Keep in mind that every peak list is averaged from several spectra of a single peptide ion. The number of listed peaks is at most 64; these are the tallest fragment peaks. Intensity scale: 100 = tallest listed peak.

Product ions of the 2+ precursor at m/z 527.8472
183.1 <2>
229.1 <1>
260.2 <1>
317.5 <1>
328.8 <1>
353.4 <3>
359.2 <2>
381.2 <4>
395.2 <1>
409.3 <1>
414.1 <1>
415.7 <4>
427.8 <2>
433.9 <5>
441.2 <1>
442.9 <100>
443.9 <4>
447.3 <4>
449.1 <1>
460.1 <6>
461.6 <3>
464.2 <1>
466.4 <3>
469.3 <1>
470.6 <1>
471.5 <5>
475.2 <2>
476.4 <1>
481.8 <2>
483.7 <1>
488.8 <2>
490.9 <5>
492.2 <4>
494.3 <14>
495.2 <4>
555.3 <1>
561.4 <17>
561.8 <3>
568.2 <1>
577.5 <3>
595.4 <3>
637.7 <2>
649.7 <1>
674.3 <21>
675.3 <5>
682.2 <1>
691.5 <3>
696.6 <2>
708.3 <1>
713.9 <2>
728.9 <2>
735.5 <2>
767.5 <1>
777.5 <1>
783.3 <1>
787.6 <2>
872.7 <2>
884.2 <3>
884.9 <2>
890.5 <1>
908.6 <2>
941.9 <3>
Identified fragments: y5 at 561.4, y6 +L at 674.3, y7 +L at 787.6, y8²⁺ +P at 442.9, y9²⁺ +G at 471.5, b4 at 381.2, b5 +L at 494.3, b6 +T at 595.4, b6-H2O at 577.5, a5 at 466.4, b5 iso1 at 495.2, y6 iso1 at 675.3
Rank 1: LGPLLTTVIK, 99%
Elemental formula: C50H91N11O13 | Theoretical neutral mass: 1053.6798 Da | Matched intensity: 64% | Bond coverage: 6 of 9

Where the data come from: The biological material was derived from Schizosaccharomyces pombe. Tandem mass spectra were obtained by CID. Fragment masses are of low resolution, good to about 0.5 m/z.